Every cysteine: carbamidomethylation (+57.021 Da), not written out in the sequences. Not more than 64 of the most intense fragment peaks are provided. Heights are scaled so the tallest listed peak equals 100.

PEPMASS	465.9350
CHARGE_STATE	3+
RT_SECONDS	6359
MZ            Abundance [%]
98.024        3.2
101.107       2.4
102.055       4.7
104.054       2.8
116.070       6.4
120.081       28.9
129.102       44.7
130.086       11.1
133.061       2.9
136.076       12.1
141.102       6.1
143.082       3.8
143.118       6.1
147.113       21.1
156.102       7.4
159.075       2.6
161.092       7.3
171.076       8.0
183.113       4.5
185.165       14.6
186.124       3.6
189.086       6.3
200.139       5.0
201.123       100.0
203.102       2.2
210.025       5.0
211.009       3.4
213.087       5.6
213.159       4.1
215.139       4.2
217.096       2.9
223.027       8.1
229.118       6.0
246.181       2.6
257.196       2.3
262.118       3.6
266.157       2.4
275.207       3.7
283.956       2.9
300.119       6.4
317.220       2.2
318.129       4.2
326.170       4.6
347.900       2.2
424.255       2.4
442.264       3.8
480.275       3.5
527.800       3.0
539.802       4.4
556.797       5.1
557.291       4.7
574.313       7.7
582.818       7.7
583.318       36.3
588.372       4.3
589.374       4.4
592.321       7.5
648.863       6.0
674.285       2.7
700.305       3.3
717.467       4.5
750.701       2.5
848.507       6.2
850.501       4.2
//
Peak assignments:
101.107	K immonium
102.055	E immonium
120.081	F immonium
129.102	y1-H2O
130.086	y1-NH3
136.076	Y immonium
147.113	y1
185.165	a2
213.159	b2
246.181	y2
317.220	y3
442.264	int(KELA)
527.800	y9 2+
583.318	y10-H2O 2+
592.321	y10 2+
648.863	y11 2+
850.501	y7
Likeliest peptide: VLEGFYKELAVK
Conf.: very strong
Mods: none; Elemental formula: C67H106N14O18; Monoisotopic mass: 1394.7810 Da; Error: +1.6 ppm; Explained intensity: 40%; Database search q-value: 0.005; Measured neutral mass: 1394.783 Da

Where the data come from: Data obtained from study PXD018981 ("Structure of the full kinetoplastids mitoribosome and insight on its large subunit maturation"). The study's record names Leishmania tarentolae and Trypanosoma cruzi cruzi. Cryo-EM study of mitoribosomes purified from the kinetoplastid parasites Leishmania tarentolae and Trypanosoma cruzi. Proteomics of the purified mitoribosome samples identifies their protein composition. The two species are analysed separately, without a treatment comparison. Proteolysis: trypsin. Mass spectrometer: Q Exactive.